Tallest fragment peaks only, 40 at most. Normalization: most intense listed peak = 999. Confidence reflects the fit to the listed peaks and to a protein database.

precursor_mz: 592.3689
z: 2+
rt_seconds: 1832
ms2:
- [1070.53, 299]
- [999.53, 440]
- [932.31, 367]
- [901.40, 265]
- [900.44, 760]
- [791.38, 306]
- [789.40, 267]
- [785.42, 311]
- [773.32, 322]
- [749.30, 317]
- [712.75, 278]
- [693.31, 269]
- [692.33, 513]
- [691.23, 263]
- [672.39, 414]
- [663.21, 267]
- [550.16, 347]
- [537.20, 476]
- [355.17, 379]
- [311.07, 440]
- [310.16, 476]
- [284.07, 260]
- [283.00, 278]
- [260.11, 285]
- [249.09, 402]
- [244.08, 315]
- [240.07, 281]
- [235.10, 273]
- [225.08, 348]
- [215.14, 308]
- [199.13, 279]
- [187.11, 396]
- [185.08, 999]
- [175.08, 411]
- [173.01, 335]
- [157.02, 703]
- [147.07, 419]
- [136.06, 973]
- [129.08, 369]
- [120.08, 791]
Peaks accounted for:
mz,ion
147.07,y1 +K
260.11,y2 +I
672.39,y6
785.42,y7 +L
900.44,y8 +D
999.53,y9 +V
1070.53,y10 +A
185.08,b2 +LA
129.08,y1-H2O
355.17,y3-H2O
157.02,a2
901.40,y8 M+1
Top candidate: LAVDLAEVIIK, 99%
Calculated monoisotopic mass: 1182.7224 Da; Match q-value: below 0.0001; Protein: Transcription-associated protein 1 (Nipped-A, Q8I8U7); Residues: 1936-1946; Observed mass: 1182.723 Da

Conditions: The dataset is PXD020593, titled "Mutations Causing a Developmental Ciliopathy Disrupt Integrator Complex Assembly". Species in the dataset: Drosophila melanogaster and Homo sapiens. Recorded for this sample: strain: S2. Digest: trypsin. MS used: Orbitrap Fusion. Fragment tolerance: 0.5 m/z.